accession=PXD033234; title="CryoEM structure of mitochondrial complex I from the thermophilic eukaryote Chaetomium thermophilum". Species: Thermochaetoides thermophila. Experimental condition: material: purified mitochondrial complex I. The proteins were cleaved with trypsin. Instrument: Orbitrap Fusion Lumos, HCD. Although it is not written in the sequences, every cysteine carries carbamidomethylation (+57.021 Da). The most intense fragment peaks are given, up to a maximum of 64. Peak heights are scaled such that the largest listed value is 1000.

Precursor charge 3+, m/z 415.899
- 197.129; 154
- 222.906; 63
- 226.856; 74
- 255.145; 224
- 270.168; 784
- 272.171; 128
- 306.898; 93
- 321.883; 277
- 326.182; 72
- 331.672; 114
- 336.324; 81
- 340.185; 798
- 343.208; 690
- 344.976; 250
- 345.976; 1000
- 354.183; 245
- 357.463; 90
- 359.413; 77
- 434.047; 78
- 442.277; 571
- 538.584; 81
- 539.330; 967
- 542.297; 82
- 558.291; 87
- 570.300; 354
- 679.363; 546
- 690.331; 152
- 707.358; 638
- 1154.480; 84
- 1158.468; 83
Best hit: LGRENHPVAPR, confident
Mods: none
Chemical formula: C53H88N20O15
Intensity explained: 63%
Cleavages seen: 5 of 10
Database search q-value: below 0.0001
Protein: Vacuolar protein sorting-associated protein 17 (CTHT_0037840, G0S876)
Taxon: Chaetomium thermophilum
Precursor neutral mass: 1244.675 Da
Fragment assignments: 197.13: internal PV; 255.15: y2-17; 270.17: y5^2; 272.17: y2; 326.18: y3-17; 343.21: y3; 354.18: b6^2; 442.28: y4; 539.33: y5; 558.29: y10-17^2; 570.30: b5; 679.36: a6; 690.33: b6-17; 707.36: b6